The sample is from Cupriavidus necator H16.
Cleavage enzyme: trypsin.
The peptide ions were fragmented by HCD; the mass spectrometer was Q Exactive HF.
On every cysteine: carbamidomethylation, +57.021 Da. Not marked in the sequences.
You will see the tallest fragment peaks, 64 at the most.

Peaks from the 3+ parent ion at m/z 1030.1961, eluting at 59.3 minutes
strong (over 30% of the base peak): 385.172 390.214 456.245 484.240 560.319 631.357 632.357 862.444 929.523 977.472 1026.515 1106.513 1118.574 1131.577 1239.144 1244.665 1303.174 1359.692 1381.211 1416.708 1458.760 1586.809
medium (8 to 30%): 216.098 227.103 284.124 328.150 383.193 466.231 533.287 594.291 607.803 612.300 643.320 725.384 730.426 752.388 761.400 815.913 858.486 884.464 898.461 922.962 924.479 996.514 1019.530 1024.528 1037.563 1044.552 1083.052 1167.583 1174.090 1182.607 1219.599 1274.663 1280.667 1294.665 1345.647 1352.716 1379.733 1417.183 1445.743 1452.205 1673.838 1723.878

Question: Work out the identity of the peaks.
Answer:
390.21 y3 +GWK
560.32 y5 +GL
631.36 y6 +A
730.43 y7 +V
858.49 y9 +GA
929.52 y10 +A
1044.55 y11 +D
1131.58 y12 +S
1244.67 y13 +L
1359.69 y14 +D
1458.76 y15 +V
1586.81 y16 +Q
1723.88 y17 +H
862.44 y17++
1026.52 y21++
1083.05 y22++ +L
1118.57 y23++ +A
1182.61 y24++ +Q
1239.14 y25++ +L
1274.66 y26++ +A
1303.17 y27++ +G
1352.72 y28++ +V
1381.21 y29++ +G
1445.74 y30++ +E
996.51 y31+++ +P
328.15 b3 +TPE
385.17 b4 +G
484.24 b5 +V
612.30 b7 +GA
725.38 b8 +L
924.48 b10 +QA
1037.56 b11 +L
1294.67 b14 +GAE
815.91 b17++ +AHQ
922.96 b19++ +VD
1174.09 y24-NH3++
466.23 b5-H2O
594.29 b7-H2O
456.25 a5
1024.53 precursor-NH3+++
227.10 internal-PE
284.12 internal-PEG
383.19 internal-PEGV

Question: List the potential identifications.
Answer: TPEGVGALQALGAEAHQVDLSDAGAVAGLGWK
Match probability: 0.99